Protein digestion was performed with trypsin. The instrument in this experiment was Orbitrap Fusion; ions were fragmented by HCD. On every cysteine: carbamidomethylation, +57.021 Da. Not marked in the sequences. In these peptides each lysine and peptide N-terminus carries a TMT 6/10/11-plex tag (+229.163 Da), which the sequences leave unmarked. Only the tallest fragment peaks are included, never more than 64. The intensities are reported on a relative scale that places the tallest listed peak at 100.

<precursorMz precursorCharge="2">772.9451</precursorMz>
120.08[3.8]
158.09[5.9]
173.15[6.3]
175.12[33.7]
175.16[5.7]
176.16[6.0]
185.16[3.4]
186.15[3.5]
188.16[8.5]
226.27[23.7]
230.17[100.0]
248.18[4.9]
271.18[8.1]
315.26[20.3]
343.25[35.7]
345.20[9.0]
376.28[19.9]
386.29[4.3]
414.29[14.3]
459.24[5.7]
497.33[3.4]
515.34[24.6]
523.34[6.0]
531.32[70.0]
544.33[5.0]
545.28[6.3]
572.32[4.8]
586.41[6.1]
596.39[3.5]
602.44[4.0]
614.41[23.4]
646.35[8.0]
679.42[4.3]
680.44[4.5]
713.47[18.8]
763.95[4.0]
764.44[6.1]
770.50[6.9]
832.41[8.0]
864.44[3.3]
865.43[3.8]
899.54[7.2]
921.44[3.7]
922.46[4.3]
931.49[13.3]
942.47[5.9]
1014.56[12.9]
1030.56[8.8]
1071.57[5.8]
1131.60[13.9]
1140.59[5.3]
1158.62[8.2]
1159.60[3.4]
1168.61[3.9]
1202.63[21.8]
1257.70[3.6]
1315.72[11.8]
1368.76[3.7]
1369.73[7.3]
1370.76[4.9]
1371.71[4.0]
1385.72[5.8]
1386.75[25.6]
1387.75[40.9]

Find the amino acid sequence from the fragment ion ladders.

Precursor neutral mass is 1543.876 Da (m/z 772.9451, charge state 2+).

y ions, from the C-terminus, starting at water plus a proton (19.018):
y1 175.12: +156.10 = R
y(n) 531.32: +356.20 = a stretch that the mass alone does not identify
y(n) 646.35: +115.03 = maybe D
y(n) 832.41: +186.06 = a gap (could be W, or A + D, or E + G, in either order)
y(n) 931.49: +99.08 = V
y(n) 1030.56: +99.07 = V
y(n) 1131.60: +101.04 = T
y(n) 1202.63: +71.03 = A
The whole peptide (MH+) lies 342.25 above the last y ion, matching L/I with the terminal +229.16

The b series goes from the N-terminus, and its starting value is a proton (1.007):
b1 343.25: +342.24 = L/I with the terminal +229.16
b2 414.29: +71.04 = A
b3 515.34: +101.05 = T
b4 614.41: +99.07 = V
b5 713.47: +99.06 = V
b6 770.50: +57.03 = G
b7 899.54: +129.04 = E
b8 1014.56: +115.02 = maybe D
b10 1158.62: +144.06 = a gap (could be G + S, in either order)
b11 1257.70: +99.08 = V
The gap from the last b ion to the whole peptide (MH+, less water) is 269.17, which corresponds to a gap (could be L/I + R, in either order)

Given the precursor mass, the b ion at 1257.70 and the y ion at 175.12 break bonds that are 113.07 apart: L/I

These steps get as far as LATVVGE(115.02 Da)(144.06 Da)VLR, leaving the gaps open. L = Leu or Ile.

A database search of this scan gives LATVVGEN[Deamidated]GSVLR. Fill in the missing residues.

115.02 Da is N[Deamidated], whose residues add up to 115.027.
144.06 Da is GS, whose residues add up to 144.053.
Peptide mass: 1543.877 Da (calculated).

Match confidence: 99%
Assignments:
230.17: tag ion
531.32: y5
343.25: b1
175.12: y1
515.34: b3
614.41: b4
1202.63: y12
315.26: a1
713.47: b5
414.29: b2
1131.60: y11
931.49: y9
1014.56: b8
1030.56: y10
1158.62: b10
271.18: y2-17
832.41: y8
646.35: y6
899.54: b7
770.50: b6
586.41: a4
158.09: y1-17
1140.59: b10-18
1370.76: b12
386.29: a2
763.95: parent-18(2+)
1257.70: b11
596.39: b4-18
497.33: b3-18